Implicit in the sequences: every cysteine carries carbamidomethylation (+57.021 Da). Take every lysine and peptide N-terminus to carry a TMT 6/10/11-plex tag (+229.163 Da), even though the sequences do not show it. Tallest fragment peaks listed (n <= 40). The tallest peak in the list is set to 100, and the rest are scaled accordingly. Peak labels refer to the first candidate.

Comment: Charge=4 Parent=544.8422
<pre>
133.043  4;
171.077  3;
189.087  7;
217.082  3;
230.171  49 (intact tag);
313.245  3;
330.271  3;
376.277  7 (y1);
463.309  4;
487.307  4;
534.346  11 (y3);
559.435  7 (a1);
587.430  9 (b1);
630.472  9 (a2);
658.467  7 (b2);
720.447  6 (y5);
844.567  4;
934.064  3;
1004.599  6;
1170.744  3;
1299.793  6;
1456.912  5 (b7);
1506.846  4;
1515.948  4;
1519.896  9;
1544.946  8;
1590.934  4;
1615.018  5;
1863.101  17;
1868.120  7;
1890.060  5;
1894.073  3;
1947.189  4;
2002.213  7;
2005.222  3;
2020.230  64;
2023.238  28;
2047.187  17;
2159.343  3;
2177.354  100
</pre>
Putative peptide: KAPSQKESVGTK - 90%
Mods: only the fixed ones
Chemical formula: C85[13C]16H174N20[15N]4O27
Calculated mass: 2175.3398 Da
Precursor mass error: -0.1 ppm
Species: Homo sapiens
Precursor neutral mass: 2175.340 Da
Stretches of unproven order: P3-E7, S8-V9, G10-T11

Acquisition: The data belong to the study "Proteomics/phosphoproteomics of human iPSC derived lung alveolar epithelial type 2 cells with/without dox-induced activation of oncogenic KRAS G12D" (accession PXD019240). Derived from Homo sapiens. Recorded for this sample: strain: iPSC line with NKX2-1 GFP and SFTPC tdTomato reporters; material: iPSC-derived alveolar epithelial type 2 cells; genotype: doxycycline-inducible KRAS G12D in AAVS1; extract: whole proteome; tmt mix: doxycycline vs vehicle. The digestion used trypsin. Instrument used: Q Exactive HF-X. Where isotope peaks gave a fragment's charge, it was converted to its singly charged m/z.